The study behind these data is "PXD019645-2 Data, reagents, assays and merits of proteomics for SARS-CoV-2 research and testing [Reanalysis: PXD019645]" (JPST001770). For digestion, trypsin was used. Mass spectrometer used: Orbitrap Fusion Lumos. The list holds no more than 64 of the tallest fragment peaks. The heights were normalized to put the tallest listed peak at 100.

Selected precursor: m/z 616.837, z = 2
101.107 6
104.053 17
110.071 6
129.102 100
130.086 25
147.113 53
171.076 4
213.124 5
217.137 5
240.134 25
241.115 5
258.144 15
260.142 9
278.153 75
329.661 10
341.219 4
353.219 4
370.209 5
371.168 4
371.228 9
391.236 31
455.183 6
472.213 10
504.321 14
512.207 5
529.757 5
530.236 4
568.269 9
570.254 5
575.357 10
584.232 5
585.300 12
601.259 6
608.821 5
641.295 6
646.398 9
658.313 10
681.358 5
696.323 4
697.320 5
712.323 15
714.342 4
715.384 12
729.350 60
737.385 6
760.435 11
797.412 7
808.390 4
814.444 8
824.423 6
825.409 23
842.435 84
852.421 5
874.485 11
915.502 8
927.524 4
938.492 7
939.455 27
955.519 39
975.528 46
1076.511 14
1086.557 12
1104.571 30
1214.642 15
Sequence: KETNNAAIIMK
Match probability: 99%
Lower-ranked matches: none
Mods: none | Calculated monoisotopic mass: 1231.6595 Da | Explained intensity: 78% | Backbone bonds with an ion: 10 of 10
Interpreted peaks:
- 147.113: y1
- 278.153: y2
- 391.236: y3
- 504.321: y4
- 575.357: y5
- 646.398: y6
- 760.435: y7
- 874.485: y8
- 975.528: y9
- 1104.571: y10
- 258.144: b2
- 658.313: b6
- 329.661: b6++
- 729.350: b7
- 842.435: b8
- 955.519: b9
- 1086.557: b10
- 129.102: y1-H2O
- 130.086: y1-NH3
- 260.142: y2-H2O
- 240.134: b2-H2O
- 241.115: b2-NH3
- 570.254: b5-NH3
- 712.323: b7-NH3
- 824.423: b8-H2O
- 825.409: b8-NH3
- 938.492: b9-NH3
- 101.107: a1
- 814.444: a8
- 927.524: a9
- 370.209: internal NAAI
- 371.168: internal NNAA
- 104.053: imm. M